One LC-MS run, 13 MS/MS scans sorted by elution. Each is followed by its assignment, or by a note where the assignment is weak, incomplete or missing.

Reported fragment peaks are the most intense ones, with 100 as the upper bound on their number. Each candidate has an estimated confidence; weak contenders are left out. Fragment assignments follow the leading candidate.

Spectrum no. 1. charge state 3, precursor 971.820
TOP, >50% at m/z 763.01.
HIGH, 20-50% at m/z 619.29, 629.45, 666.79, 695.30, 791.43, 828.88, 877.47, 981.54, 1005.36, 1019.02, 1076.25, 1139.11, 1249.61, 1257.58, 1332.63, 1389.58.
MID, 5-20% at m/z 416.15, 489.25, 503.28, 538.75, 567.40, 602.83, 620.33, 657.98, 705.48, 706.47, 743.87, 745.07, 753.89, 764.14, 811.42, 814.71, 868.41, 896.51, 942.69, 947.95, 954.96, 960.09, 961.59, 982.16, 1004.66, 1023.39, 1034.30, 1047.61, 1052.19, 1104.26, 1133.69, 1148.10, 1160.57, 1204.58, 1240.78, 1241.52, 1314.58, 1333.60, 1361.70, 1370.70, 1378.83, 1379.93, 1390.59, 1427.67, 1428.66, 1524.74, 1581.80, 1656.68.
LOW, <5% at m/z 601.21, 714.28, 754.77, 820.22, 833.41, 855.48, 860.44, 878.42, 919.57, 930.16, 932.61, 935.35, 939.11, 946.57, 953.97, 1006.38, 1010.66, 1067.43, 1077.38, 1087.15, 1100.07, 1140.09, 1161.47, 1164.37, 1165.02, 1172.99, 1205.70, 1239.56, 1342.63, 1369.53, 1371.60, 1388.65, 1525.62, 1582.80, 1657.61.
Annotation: b2 416.15 | b8^2 503.28 | b9^2 538.75 | b10^2 567.40 | b11^2 602.83 | y11^2 629.45 | y12^2 or b12-18^2 657.98 | b12^2 666.79 | b13^2 695.30 | y13^2 714.28 | b14^2 743.87 | y14^2 763.01 | y15^2 791.43 | b6 811.42 | b16^2 828.88 | y16^2 855.48 | b7 868.41 | y18^2 919.57 | y19^2 954.96 | b8 1005.36 | b8 isotope 1006.38 | y20^2 1023.39 | y21^2 1052.19 | b11 1204.58 | b11 isotope 1205.70 | y11-18 1239.56 | y25^2 1249.61 | y11 1257.58 | b12 1332.63 | b12 isotope 1333.60 | b13 1389.58 | b13 isotope 1390.59 | y13 1427.67 | y13 isotope 1428.66 | y14 1524.74 | y14 isotope 1525.62 | y15 1581.80 | y15 isotope 1582.80 | b16 1656.68 | b16 isotope 1657.61
Best hit: [TMT6plex]-GEP[Oxidation]GPQGHAGAQGPP[Oxidation]GP[Oxidation]P[Oxidation]GINGSP[Oxidation]GGK[TMT6plex] [moderate]

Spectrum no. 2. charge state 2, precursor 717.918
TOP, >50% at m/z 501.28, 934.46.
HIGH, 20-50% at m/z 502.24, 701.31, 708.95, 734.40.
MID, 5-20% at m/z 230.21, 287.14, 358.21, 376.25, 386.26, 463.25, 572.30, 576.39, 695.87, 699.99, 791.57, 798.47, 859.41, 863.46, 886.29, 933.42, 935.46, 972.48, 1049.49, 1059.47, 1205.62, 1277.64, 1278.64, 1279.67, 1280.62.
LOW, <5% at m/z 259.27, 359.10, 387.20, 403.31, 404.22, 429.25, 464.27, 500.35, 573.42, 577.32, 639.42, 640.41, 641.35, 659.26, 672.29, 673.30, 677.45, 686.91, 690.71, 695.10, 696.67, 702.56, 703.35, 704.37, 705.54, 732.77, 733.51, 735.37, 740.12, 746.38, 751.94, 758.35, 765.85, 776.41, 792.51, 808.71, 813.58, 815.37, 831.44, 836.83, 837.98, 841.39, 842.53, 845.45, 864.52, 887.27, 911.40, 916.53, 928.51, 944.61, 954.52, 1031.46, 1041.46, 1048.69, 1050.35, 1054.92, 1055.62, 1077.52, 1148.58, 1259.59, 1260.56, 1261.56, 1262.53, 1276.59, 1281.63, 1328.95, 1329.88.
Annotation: b1 287.14 | y1 376.25 | b2 386.26 | b2 isotope 387.20 | y2 463.25 | y2 isotope 464.27 | b3 501.28 | b3 isotope 502.24 | b4 572.30 | b4 isotope 573.42 | y3 576.39 | y3 isotope 577.32 | a5 673.30 | y4 677.45 | b5 701.31 | p-18^2 708.95 | y5 734.40 | y5 isotope 735.37 | b6 758.35 | b7-18 841.39 | b7-18 isotope 842.53 | b7 859.41 | y6 863.46 | y6 isotope 864.52 | y7-18 916.53 | y7 934.46 | y7 isotope 935.46 | b8-18 954.52 | b8 972.48 | b9-18 1041.46 | y8 1049.49 | y8 isotope 1050.35 | b9 1059.47
Best hit: [TMT6plex]-GVDAQ[Deamidated]GTLSK[TMT6plex] [very high]
From protein: Myelin basic protein (MBP, P02686) | Taxon: Homo sapiens

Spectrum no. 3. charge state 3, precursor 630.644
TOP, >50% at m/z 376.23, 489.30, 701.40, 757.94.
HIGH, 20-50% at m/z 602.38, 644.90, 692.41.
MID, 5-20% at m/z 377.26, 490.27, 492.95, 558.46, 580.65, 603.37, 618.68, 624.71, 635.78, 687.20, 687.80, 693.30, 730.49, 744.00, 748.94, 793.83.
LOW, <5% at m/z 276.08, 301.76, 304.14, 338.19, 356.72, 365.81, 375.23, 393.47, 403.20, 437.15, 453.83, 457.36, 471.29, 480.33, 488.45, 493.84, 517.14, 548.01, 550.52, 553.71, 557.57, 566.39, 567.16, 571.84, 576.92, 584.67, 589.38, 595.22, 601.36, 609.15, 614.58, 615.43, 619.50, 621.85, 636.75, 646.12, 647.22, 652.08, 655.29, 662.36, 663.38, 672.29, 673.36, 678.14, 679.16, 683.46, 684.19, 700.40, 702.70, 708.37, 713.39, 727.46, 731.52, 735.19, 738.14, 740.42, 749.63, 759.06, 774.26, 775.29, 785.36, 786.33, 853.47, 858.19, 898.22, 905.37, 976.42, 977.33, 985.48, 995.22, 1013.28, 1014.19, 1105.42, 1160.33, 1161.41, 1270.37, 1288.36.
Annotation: y3^2 301.76 | y1 376.23 | y1 isotope 377.26 | b4 437.15 | y2 489.30 | y2 isotope 490.27 | y7^2 576.92 | b10^2 580.65 | y3 602.38 | y3 isotope 603.37 | b11^2 644.90 | b12-18^2 692.41 | b12^2 701.40 | y10^2 727.46 | y4 730.49 | y4 isotope 731.52 | b13-18^2 748.94 | b13^2 757.94 | b9 1013.28 | b9 isotope 1014.19 | b10 1160.33 | b10 isotope 1161.41
Best hit: EHAVEGDC[Carbamidomethyl]DFQLLK[TMT6plex] [very high]
From protein: Alpha-2-HS-glycoprotein (AHSG, P02765) | Taxon: Homo sapiens

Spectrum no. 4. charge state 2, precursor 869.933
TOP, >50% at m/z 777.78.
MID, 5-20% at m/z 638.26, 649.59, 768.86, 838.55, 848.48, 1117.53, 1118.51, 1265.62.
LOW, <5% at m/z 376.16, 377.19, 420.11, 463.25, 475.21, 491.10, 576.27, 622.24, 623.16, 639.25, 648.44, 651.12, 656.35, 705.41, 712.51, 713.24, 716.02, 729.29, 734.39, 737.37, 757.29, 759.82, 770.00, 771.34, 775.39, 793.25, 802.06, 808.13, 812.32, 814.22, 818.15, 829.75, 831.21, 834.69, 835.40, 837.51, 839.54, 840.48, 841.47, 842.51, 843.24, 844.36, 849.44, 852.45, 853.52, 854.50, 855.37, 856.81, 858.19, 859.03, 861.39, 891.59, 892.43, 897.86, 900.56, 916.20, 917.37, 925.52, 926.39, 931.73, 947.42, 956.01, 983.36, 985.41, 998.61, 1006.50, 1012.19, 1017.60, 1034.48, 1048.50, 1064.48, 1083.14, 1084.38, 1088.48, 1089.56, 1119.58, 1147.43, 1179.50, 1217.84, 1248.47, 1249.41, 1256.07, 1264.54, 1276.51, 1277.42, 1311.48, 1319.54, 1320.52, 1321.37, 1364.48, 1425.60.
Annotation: y1 376.16 | y1 isotope 377.19 | y2 463.25 | b7 848.48 | b7 isotope 849.44 | y8 1117.53
Best hit: NSLC[Carbamidomethyl]FPEDAEISK[TMT6plex] [low]

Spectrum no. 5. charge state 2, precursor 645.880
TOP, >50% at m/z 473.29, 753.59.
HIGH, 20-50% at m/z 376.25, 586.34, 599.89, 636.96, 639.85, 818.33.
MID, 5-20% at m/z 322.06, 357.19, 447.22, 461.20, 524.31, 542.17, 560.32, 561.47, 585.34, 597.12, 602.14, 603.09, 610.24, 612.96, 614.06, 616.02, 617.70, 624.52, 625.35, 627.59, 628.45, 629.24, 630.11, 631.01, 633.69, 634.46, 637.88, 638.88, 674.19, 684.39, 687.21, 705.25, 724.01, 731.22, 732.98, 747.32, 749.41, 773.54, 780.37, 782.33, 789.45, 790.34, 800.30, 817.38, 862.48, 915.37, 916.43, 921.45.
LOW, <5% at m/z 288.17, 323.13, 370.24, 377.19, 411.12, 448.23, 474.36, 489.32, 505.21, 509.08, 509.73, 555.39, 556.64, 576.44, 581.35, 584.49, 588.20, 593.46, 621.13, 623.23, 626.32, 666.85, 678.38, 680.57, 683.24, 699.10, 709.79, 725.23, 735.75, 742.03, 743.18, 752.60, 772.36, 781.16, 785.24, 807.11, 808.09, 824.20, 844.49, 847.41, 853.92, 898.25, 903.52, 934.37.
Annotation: y1 376.25 | y1 isotope 377.19 | b4-18 411.12 | y2 473.29 | y2 isotope 474.36 | b5 542.17 | y3 586.34 | p-18^2 636.96 | b6-18 687.21 | b6 705.25 | y4 749.41 | b7-18 800.30 | b7 818.33 | y5 862.48 | b8 915.37
Best hit: EIGELYLPK[TMT6plex] [very high]
From protein: Alpha-1-antichymotrypsin (SERPINA3, P01011) | Taxon: Homo sapiens

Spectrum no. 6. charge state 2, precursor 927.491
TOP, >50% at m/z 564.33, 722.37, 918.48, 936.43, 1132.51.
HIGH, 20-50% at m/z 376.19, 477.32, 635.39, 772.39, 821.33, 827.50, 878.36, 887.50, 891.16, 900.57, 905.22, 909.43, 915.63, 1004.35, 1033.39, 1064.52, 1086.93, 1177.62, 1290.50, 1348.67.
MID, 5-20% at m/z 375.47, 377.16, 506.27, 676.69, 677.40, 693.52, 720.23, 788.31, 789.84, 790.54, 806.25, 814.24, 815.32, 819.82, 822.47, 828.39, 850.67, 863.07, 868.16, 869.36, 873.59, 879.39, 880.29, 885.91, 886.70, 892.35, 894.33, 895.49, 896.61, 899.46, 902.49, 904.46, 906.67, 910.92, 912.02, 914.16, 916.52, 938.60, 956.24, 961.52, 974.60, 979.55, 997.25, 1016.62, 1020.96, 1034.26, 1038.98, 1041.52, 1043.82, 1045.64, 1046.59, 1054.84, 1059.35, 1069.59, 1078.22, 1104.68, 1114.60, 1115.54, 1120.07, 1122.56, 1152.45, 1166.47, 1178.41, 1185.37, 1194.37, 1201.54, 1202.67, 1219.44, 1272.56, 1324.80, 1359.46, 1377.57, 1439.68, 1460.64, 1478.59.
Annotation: y1 376.19 | y1 isotope 377.16 | y2 477.32 | y3 564.33 | y4 635.39 | b6 677.40 | y5 722.37 | y6 821.33 | y6 isotope 822.47 | p-18^2 918.48 | y7 936.43 | b9 1033.39 | b9 isotope 1034.26 | y8 1064.52 | b10 1132.51 | y9 1177.62 | b11-18 1201.54 | b11 1219.44 | b12-18 1272.56 | b12 1290.50 | y10 1324.80 | b13 1377.57 | y11 1439.68 | b14-18 1460.64 | b14 1478.59
Best hit: VVSEDFLQDVSASTK[TMT6plex] [very high]
From protein: Poly [ADP-ribose] polymerase 1 (PARP1, P09874) | Taxon: Homo sapiens

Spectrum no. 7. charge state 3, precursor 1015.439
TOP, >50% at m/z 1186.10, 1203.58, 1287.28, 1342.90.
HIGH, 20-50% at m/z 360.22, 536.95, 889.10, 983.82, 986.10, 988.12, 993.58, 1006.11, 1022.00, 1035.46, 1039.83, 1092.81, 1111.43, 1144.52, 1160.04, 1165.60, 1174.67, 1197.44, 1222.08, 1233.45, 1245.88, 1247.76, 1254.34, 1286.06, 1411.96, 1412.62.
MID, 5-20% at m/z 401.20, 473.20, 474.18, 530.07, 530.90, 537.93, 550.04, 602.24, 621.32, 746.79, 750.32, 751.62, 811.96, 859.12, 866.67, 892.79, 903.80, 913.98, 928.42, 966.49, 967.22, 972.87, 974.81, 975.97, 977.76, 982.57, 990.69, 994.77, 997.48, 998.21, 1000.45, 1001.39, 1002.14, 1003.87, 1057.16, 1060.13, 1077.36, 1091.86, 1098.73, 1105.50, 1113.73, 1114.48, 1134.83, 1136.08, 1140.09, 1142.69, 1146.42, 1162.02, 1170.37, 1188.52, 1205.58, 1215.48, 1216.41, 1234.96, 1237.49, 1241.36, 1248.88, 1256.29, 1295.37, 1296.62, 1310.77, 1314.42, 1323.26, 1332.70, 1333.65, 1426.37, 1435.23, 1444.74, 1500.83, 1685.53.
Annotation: y3 360.22 | y4 or b2 473.20 | y10^2 536.95 | y5 602.24 | b7-17 1000.45 | b17^2 1022.00 | b8-18 1146.42 | b20^2 1186.10 | y24^2 or b22^2 1286.06 | b9 1295.37 | b23^2 1342.90 | b10 or b25-18^2 1426.37 | b25^2 1435.23 | b13 1685.53
Best hit: [TMT6plex]-QDDADQDM[Oxidation]MMAGMASQAAQEAEINAR as its M+1 isotope [very low]; [TMT6plex]-QDDADQDMM[Oxidation]MAGMASQAAQEAEINAR as its M+1 isotope [very low]
The fragments leave the site open.

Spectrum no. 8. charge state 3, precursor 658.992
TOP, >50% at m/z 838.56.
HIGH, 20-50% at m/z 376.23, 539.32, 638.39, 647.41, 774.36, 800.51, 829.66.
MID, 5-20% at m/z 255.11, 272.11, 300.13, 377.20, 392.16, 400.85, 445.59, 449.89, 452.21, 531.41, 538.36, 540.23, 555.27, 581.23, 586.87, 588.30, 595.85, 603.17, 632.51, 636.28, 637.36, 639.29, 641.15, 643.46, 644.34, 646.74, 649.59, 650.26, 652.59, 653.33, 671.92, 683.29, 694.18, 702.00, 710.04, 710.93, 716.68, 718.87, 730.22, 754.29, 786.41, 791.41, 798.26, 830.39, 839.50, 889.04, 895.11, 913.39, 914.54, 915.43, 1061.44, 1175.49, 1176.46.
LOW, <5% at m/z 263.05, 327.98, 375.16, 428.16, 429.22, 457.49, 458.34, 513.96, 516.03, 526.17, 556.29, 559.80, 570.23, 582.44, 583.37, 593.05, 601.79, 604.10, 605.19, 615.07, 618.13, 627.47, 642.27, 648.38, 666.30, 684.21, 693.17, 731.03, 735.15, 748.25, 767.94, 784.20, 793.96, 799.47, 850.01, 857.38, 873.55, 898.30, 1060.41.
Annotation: a3 300.13 | y1 376.23 | y1 isotope 377.20 | y2 539.32 | y2 isotope 540.23 | b5 555.27 | b5 isotope 556.29 | y3-17 636.28 | y3-17 isotope 637.36 | y8^2 646.74 | y3 653.33 | b6-17 666.30 | b6 683.29 | b6 isotope 684.21 | y9-18^2 702.00 | y9^2 710.93 | b12^2 718.87 | y4 or b13^2 800.51 | y12^2 889.04 | b8 913.39 | b9 1060.41 | b10 1175.49 | b10 isotope 1176.46
Best hit: VVENLQDDFDFNYK[TMT6plex] [very high]
From protein: Signal transducer and activator of transcription 3 (STAT3, P40763) | Taxon: Homo sapiens

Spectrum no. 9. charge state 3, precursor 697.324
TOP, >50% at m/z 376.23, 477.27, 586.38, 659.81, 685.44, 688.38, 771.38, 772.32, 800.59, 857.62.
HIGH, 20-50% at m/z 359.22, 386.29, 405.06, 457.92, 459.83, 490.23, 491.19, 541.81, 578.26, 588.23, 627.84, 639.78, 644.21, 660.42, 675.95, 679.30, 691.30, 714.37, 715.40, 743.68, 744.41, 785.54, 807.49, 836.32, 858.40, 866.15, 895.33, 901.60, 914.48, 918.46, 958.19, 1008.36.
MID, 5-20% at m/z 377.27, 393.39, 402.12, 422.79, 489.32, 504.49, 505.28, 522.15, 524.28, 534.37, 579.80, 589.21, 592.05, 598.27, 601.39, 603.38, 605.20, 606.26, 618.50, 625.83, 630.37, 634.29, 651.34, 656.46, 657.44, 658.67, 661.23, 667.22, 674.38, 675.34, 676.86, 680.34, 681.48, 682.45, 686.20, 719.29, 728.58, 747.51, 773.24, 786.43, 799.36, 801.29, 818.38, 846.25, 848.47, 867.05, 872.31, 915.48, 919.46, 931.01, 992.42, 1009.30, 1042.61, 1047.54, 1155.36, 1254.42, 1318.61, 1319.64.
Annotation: y1-17 359.22 | y1 376.23 | y1 isotope 377.27 | y2 477.27 | b4 522.15 | y7^2 541.81 | b9^2 578.26 | y8^2 598.27 | y3 606.26 | b10^2 627.84 | b11^2 685.44 | p-18^3 691.30 | b13^2 807.49 | y5-18 818.38 | y5 836.32 | b14^2 857.62 | b7 895.33 | y6-17 918.46 | y6-17 isotope 919.46 | b8 1008.36 | b8 isotope 1009.30 | b9 1155.36 | b10 1254.42
Best hit: FMQDPM[Oxidation]EIFVDDETK[TMT6plex] [low]; FMQDP[Oxidation]MEIFVDDETK[TMT6plex] [very low]; FM[Oxidation]QDPMEIFVDDETK[TMT6plex] [very low]
The fragments leave the site open.
From protein: Spliceosome RNA helicase DDX39B (DDX39B, Q13838) | Taxon: Homo sapiens

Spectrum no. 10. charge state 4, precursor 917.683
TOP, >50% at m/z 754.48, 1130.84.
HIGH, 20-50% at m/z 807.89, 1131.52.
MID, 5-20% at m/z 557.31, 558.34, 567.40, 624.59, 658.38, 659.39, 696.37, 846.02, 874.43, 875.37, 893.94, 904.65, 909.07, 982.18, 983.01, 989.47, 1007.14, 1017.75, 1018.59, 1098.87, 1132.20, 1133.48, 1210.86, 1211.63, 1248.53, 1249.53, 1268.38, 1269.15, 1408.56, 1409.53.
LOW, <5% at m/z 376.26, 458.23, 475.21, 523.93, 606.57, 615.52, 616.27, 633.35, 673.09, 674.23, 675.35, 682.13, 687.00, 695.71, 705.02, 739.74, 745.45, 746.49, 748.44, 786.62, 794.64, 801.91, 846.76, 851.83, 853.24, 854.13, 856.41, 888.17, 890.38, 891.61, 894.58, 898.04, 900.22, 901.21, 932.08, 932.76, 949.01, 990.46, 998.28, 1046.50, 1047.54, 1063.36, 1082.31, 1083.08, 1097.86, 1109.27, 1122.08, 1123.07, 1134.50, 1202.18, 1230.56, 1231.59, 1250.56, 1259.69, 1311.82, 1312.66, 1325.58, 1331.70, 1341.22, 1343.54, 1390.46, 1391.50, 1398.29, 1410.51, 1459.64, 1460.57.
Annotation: b2 458.23 | b3 557.31 | b3 isotope 558.34 | y4 616.27 | b4 658.38 | b4 isotope 659.39 | b5 745.45 | b5 isotope 746.49 | y21^3 754.48 | b6 874.43 | b7 989.47 | b7 isotope 990.46 | y19^2 1017.75 | b8 1046.50 | b8 isotope 1047.54 | y21^2 1130.84 | b9 1133.48 | b9 isotope 1134.50 | y22^2 or b21-18^2 1210.86 | b10-18 1230.56 | b10-18 isotope 1231.59 | y23^2 1268.38 | b11 1408.56 | b11 isotope 1409.53
Best hit: [TMT6plex]-EVVTSEDGSDC[Carbamidomethyl]PEAM[Oxidation]DLGTLSGIGTLDGFR[Deamidated]HR [very low]

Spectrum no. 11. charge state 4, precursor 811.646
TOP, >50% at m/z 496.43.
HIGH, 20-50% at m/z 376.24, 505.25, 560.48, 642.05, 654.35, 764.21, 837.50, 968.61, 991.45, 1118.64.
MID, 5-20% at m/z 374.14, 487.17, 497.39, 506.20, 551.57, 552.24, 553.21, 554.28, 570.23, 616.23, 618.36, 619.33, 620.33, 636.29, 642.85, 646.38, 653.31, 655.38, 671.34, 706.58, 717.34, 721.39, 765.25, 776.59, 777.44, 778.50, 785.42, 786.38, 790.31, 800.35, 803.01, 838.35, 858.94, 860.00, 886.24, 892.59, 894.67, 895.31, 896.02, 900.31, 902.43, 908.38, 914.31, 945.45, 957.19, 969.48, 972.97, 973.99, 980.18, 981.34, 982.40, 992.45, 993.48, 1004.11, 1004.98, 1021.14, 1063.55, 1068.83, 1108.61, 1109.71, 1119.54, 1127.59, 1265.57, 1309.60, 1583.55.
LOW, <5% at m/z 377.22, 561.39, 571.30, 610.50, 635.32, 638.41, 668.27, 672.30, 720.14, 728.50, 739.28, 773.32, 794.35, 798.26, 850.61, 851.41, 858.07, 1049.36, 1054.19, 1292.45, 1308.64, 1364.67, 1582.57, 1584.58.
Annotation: y1 376.24 | y1 isotope 377.22 | y6^2 496.43 | y2 505.25 | y2 isotope 506.20 | b6-18 552.24 | y7^2 560.48 | b6 570.23 | b6 isotope 571.30 | y3 618.36 | y8^2 642.05 | b7-18 653.31 | b7-17 654.35 | b7-17 isotope 655.38 | b7 671.34 | b7 isotope 672.30 | y9^2 706.58 | b15^2 728.50 | y11^2 or b9-18 837.50 | y13^2 968.61 | b19^2 981.34 | y6 or b11-18 991.45 | y14^2 1004.11 | y15^2 1068.83 | b12 1108.61 | b12 isotope 1109.71 | y8-17 1265.57 | b14 1308.64
Best hit: VSVVANTPSGPVEAFDFDEYQPEM[Oxidation]LEK[TMT6plex] [high]; VSVVANTPSGPVEAFDFDEYQP[Oxidation]EMLEK[TMT6plex] [very low]
The fragments leave the site open.
From protein: Collagen alpha-3(VI) chain (COL6A3, P12111) | Taxon: Homo sapiens

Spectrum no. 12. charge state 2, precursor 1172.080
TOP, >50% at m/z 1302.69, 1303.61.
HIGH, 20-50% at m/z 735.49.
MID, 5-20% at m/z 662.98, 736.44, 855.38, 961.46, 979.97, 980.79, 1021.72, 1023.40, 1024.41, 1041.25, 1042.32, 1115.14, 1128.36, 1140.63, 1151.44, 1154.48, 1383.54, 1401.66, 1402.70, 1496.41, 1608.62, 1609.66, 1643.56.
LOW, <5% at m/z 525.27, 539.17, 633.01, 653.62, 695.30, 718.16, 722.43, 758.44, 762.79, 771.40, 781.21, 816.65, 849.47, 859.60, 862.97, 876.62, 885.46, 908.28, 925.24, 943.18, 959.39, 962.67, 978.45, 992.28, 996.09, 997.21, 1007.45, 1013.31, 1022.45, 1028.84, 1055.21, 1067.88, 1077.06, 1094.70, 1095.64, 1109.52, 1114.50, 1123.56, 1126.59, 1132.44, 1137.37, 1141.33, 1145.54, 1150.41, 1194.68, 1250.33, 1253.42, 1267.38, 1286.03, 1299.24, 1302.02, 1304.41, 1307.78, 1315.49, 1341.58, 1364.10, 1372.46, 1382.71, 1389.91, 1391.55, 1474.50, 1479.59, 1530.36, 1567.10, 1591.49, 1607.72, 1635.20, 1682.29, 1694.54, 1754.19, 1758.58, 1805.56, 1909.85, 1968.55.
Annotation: y2 539.17 | y4 735.49 | y4 isotope 736.44 | y6 961.46 | b9-18 1023.40 | b9-18 isotope 1024.41 | b9 1041.25 | b9 isotope 1042.32 | b11 1267.38 | y9 1302.69 | y10 1401.66 | b14 1608.62
Best hit: WDGEGSM[Oxidation]YVPEDLLPVYK[TMT6plex] [low]

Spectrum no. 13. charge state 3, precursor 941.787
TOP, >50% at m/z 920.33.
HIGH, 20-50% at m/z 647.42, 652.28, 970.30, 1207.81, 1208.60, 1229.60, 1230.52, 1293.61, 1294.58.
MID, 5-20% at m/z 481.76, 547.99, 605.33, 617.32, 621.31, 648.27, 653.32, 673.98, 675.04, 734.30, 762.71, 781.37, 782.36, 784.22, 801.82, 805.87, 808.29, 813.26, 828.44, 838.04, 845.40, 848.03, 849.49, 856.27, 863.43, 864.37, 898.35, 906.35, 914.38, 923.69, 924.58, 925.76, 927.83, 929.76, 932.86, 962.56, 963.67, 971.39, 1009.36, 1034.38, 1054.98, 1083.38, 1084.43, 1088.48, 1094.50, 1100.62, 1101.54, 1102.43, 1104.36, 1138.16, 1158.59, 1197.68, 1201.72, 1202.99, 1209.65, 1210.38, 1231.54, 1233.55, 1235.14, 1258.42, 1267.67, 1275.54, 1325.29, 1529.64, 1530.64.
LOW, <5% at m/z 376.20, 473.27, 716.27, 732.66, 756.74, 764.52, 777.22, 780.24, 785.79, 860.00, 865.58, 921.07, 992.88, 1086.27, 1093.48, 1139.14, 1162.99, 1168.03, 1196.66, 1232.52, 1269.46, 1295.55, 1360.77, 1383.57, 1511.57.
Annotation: b6^2 481.76 | b3 621.31 | y11^2 or y5 647.42 | b4 734.30 | y13^2 764.52 | y6 784.22 | b5-18 845.40 | b5 863.43 | b5 isotope 864.37 | b6 962.56 | b6 isotope 963.67 | y8 970.30 | y8 isotope 971.39 | y9 1083.38 | y9 isotope 1084.43 | b17^2 1088.48 | b7 1093.48 | y19^2 1101.54 | b18^2 1138.16 | y10 1196.66 | b19^2 1202.99 | b8 1208.60 | b8 isotope 1209.65 | y21-18^2 1230.52 | y11 1293.61 | y11 isotope 1294.58 | b11 1529.64 | b11 isotope 1530.64
Best hit: [TMT6plex]-DYIIEVMDSSM[Oxidation]PLIGEHVEEDR as its M+1 isotope [very high]
From protein: Synapsin-3 (SYN3, O14994) | Taxon: Homo sapiens

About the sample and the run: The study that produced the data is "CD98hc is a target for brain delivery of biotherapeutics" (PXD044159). Species: Homo sapiens. Digested with trypsin. Fragmentation by CID; spectra measured on Orbitrap Fusion. Expect fragment mass errors of up to 0.5 m/z.